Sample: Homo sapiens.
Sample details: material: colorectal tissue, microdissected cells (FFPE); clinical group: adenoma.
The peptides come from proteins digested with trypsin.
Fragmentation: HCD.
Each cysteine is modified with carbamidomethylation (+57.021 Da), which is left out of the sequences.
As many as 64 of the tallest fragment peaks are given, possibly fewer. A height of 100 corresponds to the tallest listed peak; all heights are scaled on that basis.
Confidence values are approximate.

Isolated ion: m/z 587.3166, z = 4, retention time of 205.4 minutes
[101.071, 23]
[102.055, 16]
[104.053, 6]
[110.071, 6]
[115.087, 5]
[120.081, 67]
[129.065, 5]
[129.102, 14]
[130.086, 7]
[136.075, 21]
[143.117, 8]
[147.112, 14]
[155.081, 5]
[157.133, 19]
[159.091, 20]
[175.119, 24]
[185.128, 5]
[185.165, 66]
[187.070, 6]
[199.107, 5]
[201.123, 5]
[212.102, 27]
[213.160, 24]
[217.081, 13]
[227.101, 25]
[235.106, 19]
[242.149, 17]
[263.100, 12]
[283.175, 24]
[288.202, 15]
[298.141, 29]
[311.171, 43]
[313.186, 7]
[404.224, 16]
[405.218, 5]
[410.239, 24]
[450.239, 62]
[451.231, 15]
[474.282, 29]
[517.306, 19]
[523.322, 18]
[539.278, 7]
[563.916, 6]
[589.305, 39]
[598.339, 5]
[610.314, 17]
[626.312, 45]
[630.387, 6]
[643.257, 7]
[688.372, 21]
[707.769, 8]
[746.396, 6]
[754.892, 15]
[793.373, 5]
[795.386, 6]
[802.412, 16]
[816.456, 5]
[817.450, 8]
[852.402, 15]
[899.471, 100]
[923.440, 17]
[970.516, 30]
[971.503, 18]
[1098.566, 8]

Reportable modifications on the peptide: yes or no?
None.

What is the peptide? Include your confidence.
IVPGGVVTDPEALQAPNVDWLR
Est. probability: 0.99

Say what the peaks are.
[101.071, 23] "imm(Q)"
[102.055, 16] "imm(E)"
[104.053, 6] "?"
[110.071, 6] "?"
[115.087, 5] "?"
[120.081, 67] "?"
[129.065, 5] "?"
[129.102, 14] "?"
[130.086, 7] "?"
[136.075, 21] "?"
[143.117, 8] "?"
[147.112, 14] "?"
[155.081, 5] "internal PG"
[157.133, 19] "internal AL-CO"
[159.091, 20] "imm(W)"
[175.119, 24] "y1+"
[185.128, 5] "internal AL"
[185.165, 66] "a2+"
[187.070, 6] "?"
[199.107, 5] "internal PE-CO"
[201.123, 5] "internal VT"
[212.102, 27] "internal PN"
[213.160, 24] "b2+"
[217.081, 13] "internal TD"
[227.101, 25] "internal PE"
[235.106, 19] "?"
[242.149, 17] "internal LQ"
[263.100, 12] "?"
[283.175, 24] "?"
[288.202, 15] "y2+"
[298.141, 29] "internal PEA"
[311.171, 43] "internal PNV"
[313.186, 7] "internal ALQ"
[404.224, 16] "?"
[405.218, 5] "?"
[410.239, 24] "internal LQAP"
[450.239, 62] "y7++"
[451.231, 15] "?"
[474.282, 29] "y3+"
[517.306, 19] "?"
[523.322, 18] "b6+"
[539.278, 7] "internal PEALQ"
[563.916, 6] "?"
[589.305, 39] "y4+"
[598.339, 5] "?"
[610.314, 17] "internal PEALQA"
[626.312, 45] "?"
[630.387, 6] "?"
[643.257, 7] "?"
[688.372, 21] "y5+"
[707.769, 8] "?"
[746.396, 6] "?"
[754.892, 15] "y13++"
[793.373, 5] "?"
[795.386, 6] "?"
[802.412, 16] "y6+"
[816.456, 5] "?"
[817.450, 8] "?"
[852.402, 15] "?"
[899.471, 100] "y7+"
[923.440, 17] "?"
[970.516, 30] "y8+"
[971.503, 18] "?"
[1098.566, 8] "y9+"

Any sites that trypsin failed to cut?
No missed cleavages.

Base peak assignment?
The peak at m/z 899.471 is y7+: the last 7 residues (PNVDWLR), charge 1+.